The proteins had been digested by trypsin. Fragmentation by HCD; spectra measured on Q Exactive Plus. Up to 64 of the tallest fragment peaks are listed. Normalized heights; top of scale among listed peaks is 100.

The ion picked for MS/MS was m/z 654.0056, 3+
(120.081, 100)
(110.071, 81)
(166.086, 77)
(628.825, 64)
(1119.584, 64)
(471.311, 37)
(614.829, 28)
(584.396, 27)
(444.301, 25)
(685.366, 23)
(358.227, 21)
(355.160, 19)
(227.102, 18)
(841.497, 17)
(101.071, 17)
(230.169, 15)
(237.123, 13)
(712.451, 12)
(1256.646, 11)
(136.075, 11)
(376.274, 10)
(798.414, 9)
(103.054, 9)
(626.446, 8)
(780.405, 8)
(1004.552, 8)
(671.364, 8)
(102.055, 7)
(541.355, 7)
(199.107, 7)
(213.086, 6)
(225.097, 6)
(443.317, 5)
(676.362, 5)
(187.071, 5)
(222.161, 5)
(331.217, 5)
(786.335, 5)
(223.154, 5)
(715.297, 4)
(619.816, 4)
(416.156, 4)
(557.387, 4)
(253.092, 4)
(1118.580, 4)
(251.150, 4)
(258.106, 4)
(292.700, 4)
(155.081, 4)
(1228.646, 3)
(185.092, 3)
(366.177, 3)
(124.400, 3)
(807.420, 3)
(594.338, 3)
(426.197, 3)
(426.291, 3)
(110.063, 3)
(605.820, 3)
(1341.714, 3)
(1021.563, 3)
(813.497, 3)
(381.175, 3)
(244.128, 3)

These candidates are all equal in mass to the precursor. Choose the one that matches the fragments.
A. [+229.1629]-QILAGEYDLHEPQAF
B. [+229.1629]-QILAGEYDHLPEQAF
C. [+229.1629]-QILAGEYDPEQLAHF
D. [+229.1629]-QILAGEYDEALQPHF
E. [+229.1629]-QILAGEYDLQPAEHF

Answer B: [+229.1629]-QILAGEYDHLPEQAF. A count of matched b and y ions gives 11 for A, 13 for B, 8 for C, 8 for D and 8 for E.

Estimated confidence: 0.99
Ions assigned: 101.07 Q immonium, 102.06 E immonium, 110.07 H immonium, 120.08 F immonium, 136.08 Y immonium, 166.09 y1, 187.07 internal GE, 199.11 internal PE-CO, 223.15 internal HL-CO, 225.10 internal DH-CO, 227.10 internal PE, 230.17 intact tag, 237.12 y2, 251.15 internal HL, 253.09 internal DH, 258.11 internal EQ, 355.16 internal PEQ, 358.23 b1, 366.18 internal DHL, 416.16 internal YDH, 426.20 internal PEQA, 443.32 a2, 471.31 b2, 584.40 b3, 619.82 b9-H2O(2+), 628.83 b9(2+), 676.36 b10-H2O(2+), 685.37 b10(2+), 712.45 b5, 798.41 b12(2+), 813.50 a6, 841.50 b6, 1004.55 b7, 1119.58 b8, 1228.65 a9, 1256.65 b9